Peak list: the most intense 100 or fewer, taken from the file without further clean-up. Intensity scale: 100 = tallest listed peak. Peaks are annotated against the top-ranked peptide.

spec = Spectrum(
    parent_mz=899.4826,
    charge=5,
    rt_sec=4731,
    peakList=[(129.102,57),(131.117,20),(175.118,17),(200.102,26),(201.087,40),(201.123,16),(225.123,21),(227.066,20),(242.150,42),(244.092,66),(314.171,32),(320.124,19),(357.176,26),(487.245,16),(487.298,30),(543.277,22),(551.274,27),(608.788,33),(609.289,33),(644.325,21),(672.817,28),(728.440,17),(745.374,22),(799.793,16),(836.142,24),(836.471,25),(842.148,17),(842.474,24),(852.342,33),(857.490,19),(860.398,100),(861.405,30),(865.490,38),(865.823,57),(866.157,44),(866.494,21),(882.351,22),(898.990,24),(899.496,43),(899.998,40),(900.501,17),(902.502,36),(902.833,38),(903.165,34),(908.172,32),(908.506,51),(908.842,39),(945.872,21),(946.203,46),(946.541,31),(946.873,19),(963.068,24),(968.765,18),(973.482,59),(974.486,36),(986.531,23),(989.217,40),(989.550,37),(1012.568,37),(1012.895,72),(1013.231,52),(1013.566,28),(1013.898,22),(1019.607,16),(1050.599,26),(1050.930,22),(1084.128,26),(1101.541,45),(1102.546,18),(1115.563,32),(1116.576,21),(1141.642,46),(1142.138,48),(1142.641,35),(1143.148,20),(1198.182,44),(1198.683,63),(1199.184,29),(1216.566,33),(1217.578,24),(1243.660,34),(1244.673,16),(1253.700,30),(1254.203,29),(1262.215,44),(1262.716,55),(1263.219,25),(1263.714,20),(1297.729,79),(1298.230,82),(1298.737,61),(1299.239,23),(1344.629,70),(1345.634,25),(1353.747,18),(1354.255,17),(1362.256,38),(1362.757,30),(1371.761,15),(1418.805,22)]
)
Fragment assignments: 175.118 = y1+; 200.102 = internal-QA; 201.087 = internal-AE; 242.150 = internal-LQ; 244.092 = internal-QD; 314.171 = internal-IAE; 357.176 = internal-DLQ; 487.245 = b9++; 487.298 = y5+; 543.277 = b5+; 551.274 = b10++; 608.788 = b11++; 609.289 = b11++ isotope; 644.325 = b6+; 672.817 = b12++; 728.440 = y7+; 745.374 = b7+; 857.490 = y8+; 860.398 = b8+; 861.405 = b8+ isotope; 865.490 = y23+++; 865.823 = y23+++ isotope; 866.157 = y23+++ 2nd isotope; 866.494 = y23+++ 3rd isotope; 908.172 = y24+++; 908.506 = y24+++ isotope; 908.842 = y24+++ 2nd isotope; 945.872 = y25+++; 946.203 = y25+++ isotope; 946.541 = y25+++ 2nd isotope; 946.873 = y25+++ 3rd isotope; 963.068 = y17++; 973.482 = b9+; 974.486 = b9+ isotope; 986.531 = y9+; 1012.568 = y27+++; 1012.895 = y27+++ isotope; 1013.231 = y27+++ 2nd isotope; 1013.566 = y27+++ 3rd isotope; 1019.607 = y18++; 1084.128 = y19++; 1101.541 = b10+; 1102.546 = b10+ isotope; 1115.563 = y10+; 1116.576 = y10+ isotope; 1141.642 = y20++; 1142.138 = y20++ isotope; 1142.641 = y20++ 2nd isotope; 1143.148 = y20++ 3rd isotope; 1198.182 = y21++; 1198.683 = y21++ isotope; 1199.184 = y21++ 2nd isotope; 1216.566 = b11+; 1217.578 = b11+ isotope; 1243.660 = y11+; 1244.673 = y11+ isotope; 1253.700 = y22-NH3++; 1254.203 = y22-NH3++ isotope; 1262.215 = y22++; 1262.716 = y22++ isotope; 1263.219 = y22++ 2nd isotope; 1263.714 = y22++ 3rd isotope; 1297.729 = y23++; 1298.230 = y23++ isotope; 1298.737 = y23++ 2nd isotope; 1299.239 = y23++ 3rd isotope; 1344.629 = b12+; 1345.634 = b12+ isotope; 1353.747 = y12-H2O+; 1371.761 = y12+
Suggested sequence: KLDGETTDLQDQIAELQAQIDELKLQLAKKEEELQGALAR via the M+1 peak [0.90]
Mods: none | Share of listed intensity explained: 75% | Backbone bonds with an ion: 26 of 39 | Source protein: Myosin-10 (MYH10, P35580)

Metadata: Material from Homo sapiens was analysed. Sample details: clinical group: histologically normal; time: fetal; material: ovary; extract: basic reversed-phase peptide fractionation; method: basic reversed-phase fractionation, LTQ Orbitrap Elite; fraction: 01. Peptides were generated by digestion with trypsin. Which fragmentation method? HCD.